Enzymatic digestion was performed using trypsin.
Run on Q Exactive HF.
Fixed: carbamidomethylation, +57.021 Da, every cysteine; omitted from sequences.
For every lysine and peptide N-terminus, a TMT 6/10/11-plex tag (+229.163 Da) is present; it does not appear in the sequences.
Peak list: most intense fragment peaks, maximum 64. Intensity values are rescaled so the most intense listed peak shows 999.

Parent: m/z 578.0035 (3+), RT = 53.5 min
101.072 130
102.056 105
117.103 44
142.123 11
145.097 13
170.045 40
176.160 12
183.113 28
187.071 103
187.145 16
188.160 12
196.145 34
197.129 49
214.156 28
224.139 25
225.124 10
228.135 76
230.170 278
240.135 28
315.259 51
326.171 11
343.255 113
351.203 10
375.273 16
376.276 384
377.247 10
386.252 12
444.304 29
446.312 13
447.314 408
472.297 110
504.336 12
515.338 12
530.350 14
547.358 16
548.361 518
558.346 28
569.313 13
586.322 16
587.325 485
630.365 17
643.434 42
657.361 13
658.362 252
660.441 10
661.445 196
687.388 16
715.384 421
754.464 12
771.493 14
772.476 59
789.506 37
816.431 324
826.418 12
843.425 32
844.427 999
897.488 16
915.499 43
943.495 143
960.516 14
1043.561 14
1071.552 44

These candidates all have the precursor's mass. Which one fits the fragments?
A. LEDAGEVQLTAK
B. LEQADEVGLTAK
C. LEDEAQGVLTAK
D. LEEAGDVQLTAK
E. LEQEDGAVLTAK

A; LEDAGEVQLTAK.

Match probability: 0.99
Peak labels:
101.072: Imm-Q
102.056: Imm-E
187.071: internal DA
228.135: internal VQ
230.170: tag ion
315.259: a1
343.255: b1
376.276: y1
386.252: y5-H2O²⁺
444.304: a2
447.314: y2
472.297: b2
530.350: y3-H2O
548.361: y3
569.313: b3-H2O
587.325: b3
630.365: a4
643.434: y4-H2O
658.362: b4
661.445: y4
687.388: a5
715.384: b5
771.493: y5-H2O
772.476: y5-NH3
789.506: y5
816.431: a6
826.418: b6-H2O
844.427: b6
915.499: a7
943.495: b7
1043.561: a8
1071.552: b8